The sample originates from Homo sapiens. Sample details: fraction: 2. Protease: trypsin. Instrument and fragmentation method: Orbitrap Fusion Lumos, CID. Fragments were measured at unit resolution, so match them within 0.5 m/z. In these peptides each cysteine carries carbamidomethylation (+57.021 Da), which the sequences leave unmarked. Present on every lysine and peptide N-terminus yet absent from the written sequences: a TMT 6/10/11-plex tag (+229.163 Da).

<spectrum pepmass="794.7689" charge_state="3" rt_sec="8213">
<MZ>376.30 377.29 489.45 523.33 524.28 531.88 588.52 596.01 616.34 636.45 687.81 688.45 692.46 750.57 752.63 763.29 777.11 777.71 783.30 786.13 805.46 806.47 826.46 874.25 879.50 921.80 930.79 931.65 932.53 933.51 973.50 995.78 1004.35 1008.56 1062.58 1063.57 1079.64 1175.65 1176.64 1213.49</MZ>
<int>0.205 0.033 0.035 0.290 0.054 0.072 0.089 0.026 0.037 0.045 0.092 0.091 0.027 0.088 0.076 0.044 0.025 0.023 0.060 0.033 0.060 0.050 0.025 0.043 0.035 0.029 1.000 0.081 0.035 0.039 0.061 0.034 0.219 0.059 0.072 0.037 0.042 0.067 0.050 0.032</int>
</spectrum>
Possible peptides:
1) DLYAIQEIQAEENLFK [very strong]
Elemental formula: C103[13C]8H174N22[15N]2O33
Precursor mass error: -1.5 ppm
Backbone bonds with an ion: 11 of 15
Protein: DNA helicase MCM8 (MCM8, Q9UJA3)
Residues: 389-404
Taxon: Homo sapiens
Observed mass: 2381.285 Da
Order not shown by the fragments: D1-A4, E7-I8
Peak assignments: 376.30 -> y1, 377.29 -> y1 iso1, 523.33 -> y2, 524.28 -> y2 iso1, 588.52 -> b8++, 636.45 -> y3, 687.81 -> b10++, 692.46 -> b4, 750.57 -> y4, 752.63 -> b11++, 805.46 -> b5, 879.50 -> y5, 930.79 -> b14++, 933.51 -> b6, 1004.35 -> b15++, 1008.56 -> y6, 1079.64 -> y7, 1175.65 -> b8, 1176.64 -> b8 iso1